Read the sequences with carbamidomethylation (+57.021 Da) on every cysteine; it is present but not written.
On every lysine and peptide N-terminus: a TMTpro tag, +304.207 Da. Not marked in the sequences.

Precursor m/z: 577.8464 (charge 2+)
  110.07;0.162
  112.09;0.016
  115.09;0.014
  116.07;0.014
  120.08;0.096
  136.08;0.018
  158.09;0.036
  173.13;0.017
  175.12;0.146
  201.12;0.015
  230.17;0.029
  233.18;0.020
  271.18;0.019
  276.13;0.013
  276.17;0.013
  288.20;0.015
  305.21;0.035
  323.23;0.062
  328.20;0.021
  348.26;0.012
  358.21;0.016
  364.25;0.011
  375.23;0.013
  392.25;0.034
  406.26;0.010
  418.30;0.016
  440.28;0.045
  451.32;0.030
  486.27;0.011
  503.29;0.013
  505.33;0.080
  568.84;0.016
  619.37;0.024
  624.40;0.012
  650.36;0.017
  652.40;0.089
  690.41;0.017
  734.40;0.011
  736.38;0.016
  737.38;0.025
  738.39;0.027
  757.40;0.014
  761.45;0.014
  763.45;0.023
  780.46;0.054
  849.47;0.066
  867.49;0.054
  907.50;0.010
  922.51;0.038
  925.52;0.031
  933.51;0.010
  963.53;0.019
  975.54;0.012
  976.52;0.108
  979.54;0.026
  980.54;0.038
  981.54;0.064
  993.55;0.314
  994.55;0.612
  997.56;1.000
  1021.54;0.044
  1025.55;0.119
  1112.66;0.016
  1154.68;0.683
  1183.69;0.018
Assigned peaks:
175.12,y1
288.20,y2
375.23,y3
503.29,y4
650.36,y5
763.45,y6
392.25,b1
505.33,b2
652.40,b3
780.46,b4
867.49,b5
158.09,y1-NH3
271.18,y2-NH3
358.21,y3-NH3
486.27,y4-NH3
849.47,b5-H2O
364.25,a1
624.40,a3
568.84,prec-H2O++
1154.68,prec
112.09,imm(R-NH3)
120.08,imm(F)
305.21,cleaved tag
Likeliest peptide: SLFQSLR [0.95]; or SIFQSLR [0.05]
Formula: C46[13C]7H88N12[15N]2O14; Theoretical neutral mass: 1153.6780 Da; Mass error: +0.2 ppm; Bonds covered: 6 of 6; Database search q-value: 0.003; Neutral mass: 1153.678 Da; Specificity: one end was not made by the enzyme

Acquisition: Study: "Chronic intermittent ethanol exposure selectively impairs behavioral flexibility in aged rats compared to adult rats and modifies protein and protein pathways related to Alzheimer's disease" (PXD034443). The sample comes from Rattus norvegicus. Digest: trypsin. The spectra were recorded on Q Exactive HF.